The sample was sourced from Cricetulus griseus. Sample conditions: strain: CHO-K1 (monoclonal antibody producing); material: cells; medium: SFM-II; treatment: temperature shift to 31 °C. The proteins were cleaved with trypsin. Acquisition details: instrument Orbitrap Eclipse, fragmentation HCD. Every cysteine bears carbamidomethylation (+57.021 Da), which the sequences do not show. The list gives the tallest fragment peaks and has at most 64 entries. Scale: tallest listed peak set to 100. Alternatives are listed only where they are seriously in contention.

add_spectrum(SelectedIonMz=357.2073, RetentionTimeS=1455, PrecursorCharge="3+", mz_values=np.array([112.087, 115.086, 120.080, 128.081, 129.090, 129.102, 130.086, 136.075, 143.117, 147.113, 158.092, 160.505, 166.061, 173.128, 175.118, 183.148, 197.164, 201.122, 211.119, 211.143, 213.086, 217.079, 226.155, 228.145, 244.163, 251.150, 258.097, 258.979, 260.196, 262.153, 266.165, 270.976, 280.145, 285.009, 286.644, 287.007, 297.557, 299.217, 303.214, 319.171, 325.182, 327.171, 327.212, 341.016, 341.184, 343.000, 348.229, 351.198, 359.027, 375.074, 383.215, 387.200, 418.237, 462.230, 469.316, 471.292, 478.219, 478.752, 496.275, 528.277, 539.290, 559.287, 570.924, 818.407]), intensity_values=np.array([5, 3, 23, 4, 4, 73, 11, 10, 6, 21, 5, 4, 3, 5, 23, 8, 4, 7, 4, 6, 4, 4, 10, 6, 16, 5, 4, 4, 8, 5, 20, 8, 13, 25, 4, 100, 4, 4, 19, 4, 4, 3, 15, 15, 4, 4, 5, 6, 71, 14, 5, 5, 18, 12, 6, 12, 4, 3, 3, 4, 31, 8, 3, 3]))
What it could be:
  ARVPDLDKR (near certain, 99%)
Monoisotopic mass: 1068.6040 Da
Error: -3.7 ppm
Share of listed intensity explained: 20%
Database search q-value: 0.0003
Neutral mass: 1068.600 Da
Fragment annotation: immonium R-NH3 (112.09), y1-NH3 (158.09), y1 (175.12), b2-NH3 (211.12), b2 (228.15), y4^2 (266.17), a3 (299.22), y2 (303.21), b3 (327.21), y3 (418.24), b5 (539.29)